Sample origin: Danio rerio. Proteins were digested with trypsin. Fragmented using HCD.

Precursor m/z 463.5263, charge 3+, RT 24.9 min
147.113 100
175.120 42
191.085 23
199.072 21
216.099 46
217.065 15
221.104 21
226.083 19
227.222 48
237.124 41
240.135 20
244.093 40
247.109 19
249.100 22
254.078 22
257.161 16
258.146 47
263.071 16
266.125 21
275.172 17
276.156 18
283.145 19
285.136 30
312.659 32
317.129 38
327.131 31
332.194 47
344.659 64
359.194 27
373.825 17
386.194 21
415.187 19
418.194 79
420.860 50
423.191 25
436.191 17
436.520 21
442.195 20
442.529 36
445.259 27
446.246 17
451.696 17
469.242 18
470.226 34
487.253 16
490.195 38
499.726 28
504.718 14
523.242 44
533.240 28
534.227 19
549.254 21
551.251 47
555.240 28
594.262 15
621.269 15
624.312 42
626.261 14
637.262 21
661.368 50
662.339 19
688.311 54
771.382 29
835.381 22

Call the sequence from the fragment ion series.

Neutral precursor mass: 1387.557 Da, from m/z 463.5263 at charge 3+.

y ions read from the C-terminal end; the starting point is water plus a proton (19.018):
y1 147.113: +128.095 = K
y2 276.156: +129.043 = E
y3 423.191: +147.035 = M(+15.99)
y4 551.251: +128.060 = Q
y5 688.311: +137.060 = H
y6 835.381: +147.070 = F
Gap from the last y ion to MH+: 553.18 = an open gap

These singly charged ions give only part of the sequence: [gap 553.18]FHQM(+15.99)EK.

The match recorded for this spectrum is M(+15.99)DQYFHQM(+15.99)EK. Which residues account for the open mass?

553.18 Da is M(+15.99)DQY, whose residues add up to 553.184.
The whole peptide comes to 1387.554 Da, against 1387.557 measured.

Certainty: 99%
Matched peaks: 147.113: y1, 418.194: y6(2+), 344.659: y5(2+), 688.311: y5, 258.146: y2-H2O, 551.251: y4, 624.312: y5-CH4SO, 490.195: b4-CH4SO, 312.659: y5-CH4SO(2+), 327.131: b3-CH4SO, 771.382: y6-CH4SO, 555.240: y8-NH3(2+), 533.240: y4-H2O, 499.726: y7(2+), 359.194: y3-CH4SO, 423.191: y3, 835.381: y6, 199.072: b2-CH4SO, 386.194: y6-CH4SO(2+), 637.262: b5-CH4SO, 442.195: prec-CH4SO(3+), 534.227: y4-NH3, 276.156: y2, 487.253: y4-CH4SO, 263.071: b2, 621.269: y9(2+)